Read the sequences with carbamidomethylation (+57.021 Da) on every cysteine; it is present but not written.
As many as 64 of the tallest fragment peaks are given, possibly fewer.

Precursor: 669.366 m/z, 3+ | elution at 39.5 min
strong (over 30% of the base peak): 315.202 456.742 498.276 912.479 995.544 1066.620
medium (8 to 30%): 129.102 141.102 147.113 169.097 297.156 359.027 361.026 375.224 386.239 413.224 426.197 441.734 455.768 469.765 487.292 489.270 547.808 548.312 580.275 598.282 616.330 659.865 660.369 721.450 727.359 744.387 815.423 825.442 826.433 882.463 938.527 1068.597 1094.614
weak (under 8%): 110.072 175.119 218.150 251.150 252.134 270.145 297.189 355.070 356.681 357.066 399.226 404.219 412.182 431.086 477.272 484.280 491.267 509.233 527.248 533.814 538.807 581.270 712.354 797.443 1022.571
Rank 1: IHRLSSMLGVPAQETAPAK
Assignment confidence: 0.99
PTMs: none; Elemental formula: C87H148N26O26S; Theoretical neutral mass: 2005.0779 Da; Residues the ladder does not order: I1-H2, R3-M7
Matched peaks:
| m/z | ion |
|---|---|
| 110.072 | Imm-H |
| 129.102 | y1-H2O |
| 141.102 | internal-PA-CO |
| 147.113 | y1 |
| 169.097 | internal-PA |
| 218.150 | y2 |
| 251.150 | b2 |
| 252.134 | internal-TAP-H2O |
| 270.145 | internal-TAP |
| 297.156 | internal-PAQ |
| 315.202 | y3 |
| 386.239 | y4 |
| 404.219 | b7-H2O^2 |
| 413.224 | b7^2 |
| 426.197 | internal-PAQE |
| 456.742 | y9^2 |
| 469.765 | b8^2 |
| 487.292 | y5 |
| 489.270 | b9-H2O^2 |
| 498.276 | b9^2 |
| 527.248 | internal-PAQET |
| 538.807 | b10-H2O^2 |
| 547.808 | b10^2 |
| 548.312 | b10^2 iso1 |
| 598.282 | internal-PAQETA |
| 616.330 | y6 |
| 727.359 | y7-NH3 |
| 744.387 | y7 |
| 797.443 | a7 |
| 815.423 | y8 |
| 825.442 | b7 |
| 912.479 | y9 |
| 938.527 | b8 |
| 995.544 | b9 |
| 1066.620 | a10 |
| 1094.614 | b10 |

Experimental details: Sample origin: Homo sapiens. For digestion, trypsin was used. Fragmentation used: HCD.